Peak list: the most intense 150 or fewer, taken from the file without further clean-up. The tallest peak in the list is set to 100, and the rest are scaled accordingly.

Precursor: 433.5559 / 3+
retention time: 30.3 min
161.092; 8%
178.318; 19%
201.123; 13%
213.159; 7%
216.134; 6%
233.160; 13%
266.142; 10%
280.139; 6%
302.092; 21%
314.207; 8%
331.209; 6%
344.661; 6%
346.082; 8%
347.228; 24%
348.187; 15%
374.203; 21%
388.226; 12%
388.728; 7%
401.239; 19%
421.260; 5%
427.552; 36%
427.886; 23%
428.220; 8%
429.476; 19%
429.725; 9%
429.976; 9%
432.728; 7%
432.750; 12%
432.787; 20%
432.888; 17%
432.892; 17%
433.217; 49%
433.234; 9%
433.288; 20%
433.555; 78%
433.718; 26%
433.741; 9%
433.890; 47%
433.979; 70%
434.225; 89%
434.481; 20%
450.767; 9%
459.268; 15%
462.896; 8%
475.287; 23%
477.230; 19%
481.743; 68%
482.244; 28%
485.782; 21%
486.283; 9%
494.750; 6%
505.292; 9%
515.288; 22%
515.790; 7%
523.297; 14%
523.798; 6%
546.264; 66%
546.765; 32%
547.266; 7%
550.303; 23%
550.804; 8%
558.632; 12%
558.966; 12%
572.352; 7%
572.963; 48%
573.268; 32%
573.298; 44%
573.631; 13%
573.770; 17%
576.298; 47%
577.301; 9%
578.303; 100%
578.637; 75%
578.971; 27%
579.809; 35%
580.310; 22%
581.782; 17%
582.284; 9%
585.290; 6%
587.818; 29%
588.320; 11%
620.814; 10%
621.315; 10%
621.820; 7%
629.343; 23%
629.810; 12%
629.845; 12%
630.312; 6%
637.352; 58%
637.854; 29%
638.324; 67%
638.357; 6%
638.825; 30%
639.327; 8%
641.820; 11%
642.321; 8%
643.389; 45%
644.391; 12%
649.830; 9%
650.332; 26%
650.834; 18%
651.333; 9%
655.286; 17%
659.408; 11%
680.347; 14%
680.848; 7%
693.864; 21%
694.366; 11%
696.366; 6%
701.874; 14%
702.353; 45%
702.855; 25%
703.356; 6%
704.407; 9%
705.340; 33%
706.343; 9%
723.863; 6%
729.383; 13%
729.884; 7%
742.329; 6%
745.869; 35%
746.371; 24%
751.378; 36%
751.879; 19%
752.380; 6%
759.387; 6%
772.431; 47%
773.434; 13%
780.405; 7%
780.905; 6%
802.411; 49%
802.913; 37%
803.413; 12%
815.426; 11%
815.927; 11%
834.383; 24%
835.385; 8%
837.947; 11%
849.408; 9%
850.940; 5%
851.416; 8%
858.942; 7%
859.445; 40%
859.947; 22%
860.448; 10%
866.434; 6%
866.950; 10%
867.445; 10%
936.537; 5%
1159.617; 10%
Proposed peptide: EC[Carbamidomethyl]GLHAGNIISK, fairly confident, 85%
Molecular formula: C54H91N17O18S | Precursor mass error: +0.8 ppm | Explained intensity: 10% | Bond coverage: 5 of 11 | Precursor neutral mass: 1297.646 Da | Order not shown by the fragments: E1-C2, L4-G7, N8-I9, I10-S11
Marked peaks: y2-H2O+ 216.134 | z3+ 331.209 | y3+ 347.228 | p-H2O+++ 427.552 | p-H2O+++ 13C 427.886 | p-H2O+++ 13C2 428.220 | p+++ 433.555 | p+++ 13C 433.890 | y10++ 505.292 | y11-H2O++ 576.298 | c11++ 585.290 | p++ 649.830 | c7+ 742.329 | z9+ 936.537

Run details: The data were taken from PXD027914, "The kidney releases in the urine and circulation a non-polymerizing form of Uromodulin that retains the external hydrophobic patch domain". Sample details: organism: Homo sapiens; method: Orbitrap Fusion Lumos, trypsin digest, EThcD. Proteins were proteolysed with trypsin. The fragments were produced by EThcD.